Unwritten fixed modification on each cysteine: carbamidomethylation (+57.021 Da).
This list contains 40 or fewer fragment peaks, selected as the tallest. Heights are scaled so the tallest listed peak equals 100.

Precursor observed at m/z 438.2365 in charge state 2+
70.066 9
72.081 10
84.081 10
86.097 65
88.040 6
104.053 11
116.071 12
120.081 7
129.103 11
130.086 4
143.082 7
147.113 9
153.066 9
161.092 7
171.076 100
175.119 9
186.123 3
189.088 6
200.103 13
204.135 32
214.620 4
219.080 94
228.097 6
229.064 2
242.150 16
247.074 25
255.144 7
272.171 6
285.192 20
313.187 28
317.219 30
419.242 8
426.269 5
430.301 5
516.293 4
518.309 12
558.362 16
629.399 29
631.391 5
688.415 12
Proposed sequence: DMAGAIIGK
P(correct): 99%
Alternatives: none close
Mods: none
Chemical formula: C37H66N10O12S
Precursor mass error: +0.2 ppm
Share of listed intensity explained: 60%
Backbone bonds with an ion: 6 of 8
Neutral mass: 874.458 Da
Residues the ladder does not order: D1-M2, G4-A5
Assignments:
70.066 9 unknown
72.081 10 unknown
84.081 10 immonium K-NH3
86.097 65 immonium L/I
88.040 6 a1
104.053 11 immonium M
116.071 12 unknown
120.081 7 unknown
129.103 11 y1-H2O
130.086 4 y1-NH3
143.082 7 unknown
147.113 9 y1
153.066 9 unknown
161.092 7 unknown
171.076 100 unknown
175.119 9 unknown
186.123 3 y2-H2O
189.088 6 unknown
200.103 13 int. AGA
204.135 32 y2
214.620 4 unknown
219.080 94 a2
228.097 6 unknown
229.064 2 b2-H2O
242.150 16 int. GAI
247.074 25 b2
255.144 7 unknown
272.171 6 unknown
285.192 20 unknown
313.187 28 int. AGAI
317.219 30 y3
419.242 8 unknown
426.269 5 unknown
430.301 5 y4
516.293 4 unknown
518.309 12 unknown
558.362 16 y6
629.399 29 y7
631.391 5 unknown
688.415 12 unknown

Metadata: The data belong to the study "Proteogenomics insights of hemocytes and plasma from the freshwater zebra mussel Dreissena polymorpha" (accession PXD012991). Organism of origin: Dreissena polymorpha. Protease used: trypsin. MS/MS acquired on Q Exactive.